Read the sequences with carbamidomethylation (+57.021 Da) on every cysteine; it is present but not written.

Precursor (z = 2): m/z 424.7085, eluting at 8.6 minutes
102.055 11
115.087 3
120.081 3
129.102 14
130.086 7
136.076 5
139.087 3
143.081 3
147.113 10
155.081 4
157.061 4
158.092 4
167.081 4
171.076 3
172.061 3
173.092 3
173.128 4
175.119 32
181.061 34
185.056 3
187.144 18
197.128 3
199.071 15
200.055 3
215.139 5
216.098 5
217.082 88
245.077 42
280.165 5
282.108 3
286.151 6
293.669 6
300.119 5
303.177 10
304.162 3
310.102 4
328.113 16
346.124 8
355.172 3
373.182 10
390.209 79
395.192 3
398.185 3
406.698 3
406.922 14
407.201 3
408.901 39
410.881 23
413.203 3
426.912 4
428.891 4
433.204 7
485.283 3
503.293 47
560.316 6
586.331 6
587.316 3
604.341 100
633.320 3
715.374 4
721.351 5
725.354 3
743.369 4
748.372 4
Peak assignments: 175.119 is y1 | 303.177 is y2 | 390.209 is y3 | 503.293 is y4 | 604.341 is y5 | 245.077 is b2 | 346.124 is b3 | 158.092 is y1-NH3 | 286.151 is y2-NH3 | 373.182 is y3-NH3 | 485.283 is y4-H2O | 586.331 is y5-H2O | 587.316 is y5-NH3 | 293.669 is y5-H2O++ | 715.374 is y6-H2O | 328.113 is b3-H2O | 217.082 is a2 | 187.144 is int. TL-CO | 197.128 is int. TL-H2O | 215.139 is int. TL | 216.098 is int. SQ | 102.055 is immonium E
Rank 1: DETLSQR
Assignment confidence: 99%
Formula: C33H57N11O15
Calculated monoisotopic mass: 847.4036 Da
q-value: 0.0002
Measured neutral mass: 847.402 Da

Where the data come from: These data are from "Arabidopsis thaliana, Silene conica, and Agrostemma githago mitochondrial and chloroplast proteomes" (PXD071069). Sample conditions: organism: Arabidopsis thaliana; strain: Col-0; material: purified chloroplasts from rosette leaves; time: about 9 weeks after sowing; medium: potting mix, short day (10 h light); extract: PreOmics iST lysis, S-trap tryptic digest. Cleaved with trypsin. Precursors were fragmented using HCD; instrument: Q Exactive HF.